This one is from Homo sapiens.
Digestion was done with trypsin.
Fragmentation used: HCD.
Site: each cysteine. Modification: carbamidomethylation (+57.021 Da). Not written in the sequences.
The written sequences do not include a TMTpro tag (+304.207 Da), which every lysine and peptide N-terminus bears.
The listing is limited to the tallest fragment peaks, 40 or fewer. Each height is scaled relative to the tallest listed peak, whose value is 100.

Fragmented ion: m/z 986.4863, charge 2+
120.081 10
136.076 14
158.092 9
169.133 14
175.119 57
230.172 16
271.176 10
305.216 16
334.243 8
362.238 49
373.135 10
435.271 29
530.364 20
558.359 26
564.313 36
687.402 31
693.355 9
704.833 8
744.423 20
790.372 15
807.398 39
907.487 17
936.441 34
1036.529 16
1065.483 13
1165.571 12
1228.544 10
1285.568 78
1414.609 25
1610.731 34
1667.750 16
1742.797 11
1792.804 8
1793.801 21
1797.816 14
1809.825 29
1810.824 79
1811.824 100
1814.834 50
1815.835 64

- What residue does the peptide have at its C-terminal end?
  R, that is, arginine.

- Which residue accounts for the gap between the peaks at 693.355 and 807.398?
  Peak-to-peak difference 114.043; matches asparagine (N), residue mass 114.043.

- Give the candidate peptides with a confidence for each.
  {"GPVEGYEENEEFLR": "very strong, 99%"}

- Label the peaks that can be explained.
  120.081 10 Imm-F
136.076 14 Imm-Y
158.092 9 y1-NH3
169.133 14 ?
175.119 57 y1
230.172 16 ?
271.176 10 y2-NH3
305.216 16 cleaved tag
334.243 8 a1
362.238 49 b1
373.135 10 EEN internal
435.271 29 y3
530.364 20 a3
558.359 26 b3
564.313 36 y4
687.402 31 b4
693.355 9 y5
704.833 8 ?
744.423 20 b5
790.372 15 y6-NH3
807.398 39 y6
907.487 17 b6
936.441 34 y7
1036.529 16 b7
1065.483 13 y8
1165.571 12 b8
1228.544 10 y9
1285.568 78 y10
1414.609 25 y11
1610.731 34 y13
1667.750 16 b12-NH3
1742.797 11 ?
1792.804 8 ?
1793.801 21 ?
1797.816 14 ?
1809.825 29 ?
1810.824 79 ?
1811.824 100 ?
1814.834 50 ?
1815.835 64 ?

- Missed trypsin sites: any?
  No, none.

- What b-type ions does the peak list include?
  b1, b3, b4, b5, b6, b7 and b8.

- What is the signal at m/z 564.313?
  m/z 564.313 is assigned as y4, that is, the last 4 residues (EFLR), charge 1+.

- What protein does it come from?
  Multifunctional methyltransferase subunit TRM112-like protein (TRMT112, Q9UI30), residues 69 to 82.